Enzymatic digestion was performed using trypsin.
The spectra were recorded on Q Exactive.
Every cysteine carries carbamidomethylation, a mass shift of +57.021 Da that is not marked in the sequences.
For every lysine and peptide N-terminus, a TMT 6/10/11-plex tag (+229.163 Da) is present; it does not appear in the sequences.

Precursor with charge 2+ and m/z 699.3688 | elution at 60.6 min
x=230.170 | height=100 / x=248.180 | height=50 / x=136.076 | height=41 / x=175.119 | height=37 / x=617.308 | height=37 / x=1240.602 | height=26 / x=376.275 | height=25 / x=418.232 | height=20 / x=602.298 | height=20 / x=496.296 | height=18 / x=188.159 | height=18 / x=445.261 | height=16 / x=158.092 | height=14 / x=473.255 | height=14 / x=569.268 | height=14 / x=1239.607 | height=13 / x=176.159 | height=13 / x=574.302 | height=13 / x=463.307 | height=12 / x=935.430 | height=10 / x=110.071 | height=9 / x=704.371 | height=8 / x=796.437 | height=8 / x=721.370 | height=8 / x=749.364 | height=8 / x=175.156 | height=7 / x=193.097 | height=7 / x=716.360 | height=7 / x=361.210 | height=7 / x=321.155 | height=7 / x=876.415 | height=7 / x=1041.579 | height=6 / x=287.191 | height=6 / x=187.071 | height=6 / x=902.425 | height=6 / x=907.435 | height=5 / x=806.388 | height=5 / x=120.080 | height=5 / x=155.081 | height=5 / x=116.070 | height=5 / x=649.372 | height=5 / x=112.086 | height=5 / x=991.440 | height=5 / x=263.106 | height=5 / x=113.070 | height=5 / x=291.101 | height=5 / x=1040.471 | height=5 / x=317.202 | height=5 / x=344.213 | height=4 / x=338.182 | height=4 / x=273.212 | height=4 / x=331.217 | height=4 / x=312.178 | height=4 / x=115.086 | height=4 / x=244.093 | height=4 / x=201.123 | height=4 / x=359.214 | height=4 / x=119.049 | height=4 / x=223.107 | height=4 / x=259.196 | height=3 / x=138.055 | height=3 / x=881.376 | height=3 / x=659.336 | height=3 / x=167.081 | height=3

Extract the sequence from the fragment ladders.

Precursor (2+) at m/z 699.3688: neutral mass 1396.723 Da.

y-ion ladder, read starting at the C-terminus, from H2O plus a proton (19.018):
y1 376.275: +357.257 = K(+229.16)
y2 463.307: +87.032 = S
y? 649.372: +186.065 = possibly W, or A + D, or E + G
y? 796.437: +147.065 = F
What is left from the last y ion to MH+: 601.29 = a gap (residues unknown)

From the N-terminus, the b series, with one proton (1.007) as its origin:
b1 287.191: +286.184 = G with the terminal +229.16
b2 344.213: +57.022 = G
b3 473.255: +129.042 = E
b4 602.298: +129.043 = E
b5 749.364: +147.066 = F
b6 806.388: +57.024 = G
b7 935.430: +129.042 = E
MH+ minus water minus the last b ion: 444.29 = possibly K(+229.16) + S

The peptide assignment is GGEEFGESK, for which the calculated mass is 1396.724 Da.

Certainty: 99%
Annotated peaks: 120.080 F immonium | 230.170 tag ion | 259.196 a1 | 287.191 b1 | 344.213 b2 | 376.275 y1 | 445.261 a3 | 463.307 y2 | 473.255 b3 | 574.302 a4 | 602.298 b4 | 649.372 y4 | 721.370 a5 | 749.364 b5 | 796.437 y5 | 806.388 b6 | 907.435 a7 | 935.430 b7